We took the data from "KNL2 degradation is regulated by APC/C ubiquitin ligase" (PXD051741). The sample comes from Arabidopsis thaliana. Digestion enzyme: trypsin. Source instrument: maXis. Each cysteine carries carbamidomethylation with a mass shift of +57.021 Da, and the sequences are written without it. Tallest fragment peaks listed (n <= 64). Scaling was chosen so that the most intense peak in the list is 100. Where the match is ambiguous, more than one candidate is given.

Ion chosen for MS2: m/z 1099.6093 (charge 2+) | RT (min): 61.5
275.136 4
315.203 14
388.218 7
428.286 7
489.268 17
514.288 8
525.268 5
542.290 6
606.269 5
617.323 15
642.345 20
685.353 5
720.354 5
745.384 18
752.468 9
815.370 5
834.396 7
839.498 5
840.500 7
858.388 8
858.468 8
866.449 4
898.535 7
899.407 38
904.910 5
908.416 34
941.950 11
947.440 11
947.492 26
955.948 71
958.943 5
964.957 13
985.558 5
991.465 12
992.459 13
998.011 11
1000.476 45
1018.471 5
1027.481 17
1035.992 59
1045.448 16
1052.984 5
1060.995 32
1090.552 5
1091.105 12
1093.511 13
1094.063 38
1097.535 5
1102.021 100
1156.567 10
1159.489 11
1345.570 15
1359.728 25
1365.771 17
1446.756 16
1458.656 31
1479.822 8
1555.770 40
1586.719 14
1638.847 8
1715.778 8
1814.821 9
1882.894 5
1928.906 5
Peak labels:
1359.728	y13
1446.756	y14
1091.105	prec-NH3++
752.468	b8
898.535	y8
839.498	b9
985.558	y9
Candidates: {"VAGLVLAQSPYGGSPIATDILR": "60%"}
Neutral mass: 2197.204 Da